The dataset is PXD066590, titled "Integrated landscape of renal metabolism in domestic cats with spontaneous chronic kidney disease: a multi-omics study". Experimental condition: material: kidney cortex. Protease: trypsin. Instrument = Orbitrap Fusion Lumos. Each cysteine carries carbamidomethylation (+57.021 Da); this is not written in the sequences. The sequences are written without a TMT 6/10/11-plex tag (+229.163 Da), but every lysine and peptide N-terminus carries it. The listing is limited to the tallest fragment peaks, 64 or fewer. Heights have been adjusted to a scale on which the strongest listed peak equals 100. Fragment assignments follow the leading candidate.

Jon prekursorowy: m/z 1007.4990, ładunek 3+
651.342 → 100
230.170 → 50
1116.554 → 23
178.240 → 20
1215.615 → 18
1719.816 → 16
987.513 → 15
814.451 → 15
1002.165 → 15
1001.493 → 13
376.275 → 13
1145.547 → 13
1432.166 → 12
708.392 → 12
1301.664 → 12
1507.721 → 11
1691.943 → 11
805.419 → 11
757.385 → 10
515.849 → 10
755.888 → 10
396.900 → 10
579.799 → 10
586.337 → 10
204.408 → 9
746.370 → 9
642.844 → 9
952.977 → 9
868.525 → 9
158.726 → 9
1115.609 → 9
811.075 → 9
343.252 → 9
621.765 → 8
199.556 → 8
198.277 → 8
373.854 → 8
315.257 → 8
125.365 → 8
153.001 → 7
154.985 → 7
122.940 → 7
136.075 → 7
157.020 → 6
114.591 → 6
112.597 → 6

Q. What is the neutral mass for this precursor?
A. 3019.475 Da, i.e. (m/z − 1.00728) × 3.

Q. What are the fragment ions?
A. 376.275 y1 +K; 805.419 y5; 1115.609 y8 +PGR; 1301.664 y9 +W; 651.342 y9(2+); 757.385 y11(2+) +PD; 952.977 y14(2+) +VYE; 343.252 b1 +L; 586.337 b3 +NE; 746.370 b4 +C; 987.513 b6 +LQ; 1116.554 b7 +E; 1215.615 b8 +V; 1507.721 b10 +YE; 1719.816 b12 +PD; 315.257 a1; 1001.493 parent-H2O(3+); 136.075 Y immonium; 230.170 tag ion

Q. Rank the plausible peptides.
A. LNECLQEVYEPDWPGRDEANK (very high, 99%)